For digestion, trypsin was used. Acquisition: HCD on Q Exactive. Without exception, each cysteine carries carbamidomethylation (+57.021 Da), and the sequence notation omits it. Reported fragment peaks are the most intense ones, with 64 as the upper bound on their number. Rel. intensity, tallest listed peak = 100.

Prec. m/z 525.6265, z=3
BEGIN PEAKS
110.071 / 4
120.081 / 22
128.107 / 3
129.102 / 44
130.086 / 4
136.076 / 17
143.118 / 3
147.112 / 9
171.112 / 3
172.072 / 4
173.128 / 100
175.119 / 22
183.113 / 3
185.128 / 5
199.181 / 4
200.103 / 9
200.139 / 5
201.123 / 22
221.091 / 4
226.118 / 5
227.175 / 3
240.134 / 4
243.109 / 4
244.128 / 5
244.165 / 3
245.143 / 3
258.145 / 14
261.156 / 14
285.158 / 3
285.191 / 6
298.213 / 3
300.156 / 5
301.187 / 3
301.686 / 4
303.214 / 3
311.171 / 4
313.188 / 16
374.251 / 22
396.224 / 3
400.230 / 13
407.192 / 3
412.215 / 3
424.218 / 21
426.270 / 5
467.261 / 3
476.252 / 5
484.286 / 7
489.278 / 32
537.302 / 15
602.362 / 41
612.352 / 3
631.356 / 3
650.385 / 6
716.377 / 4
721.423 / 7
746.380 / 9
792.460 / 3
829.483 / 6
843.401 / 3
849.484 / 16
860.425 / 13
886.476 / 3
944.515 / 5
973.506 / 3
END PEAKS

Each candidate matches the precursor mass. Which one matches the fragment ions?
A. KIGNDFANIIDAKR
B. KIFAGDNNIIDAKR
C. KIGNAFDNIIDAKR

C fits best. A count of matched b and y ions gives 11 for A, 11 for B and 14 for C.

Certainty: very strong, 99%
Peak labels: Imm-F (120.081), y(1) (175.119), internal GNA (243.109), y(4)++ (245.143), internal IGN (285.158), internal IDA (300.156), y(5)++ (301.686), y(2) (303.214), y(3) (374.251), b(4)-NH3 (396.224), b(5)-NH3 (467.261), b(5) (484.286), y(4) (489.278), y(5) (602.362), b(6) (631.356), b(7) (746.380), y(7) (829.483), b(8)-NH3 (843.401), b(8) (860.425), y(8) (944.515), b(9) (973.506)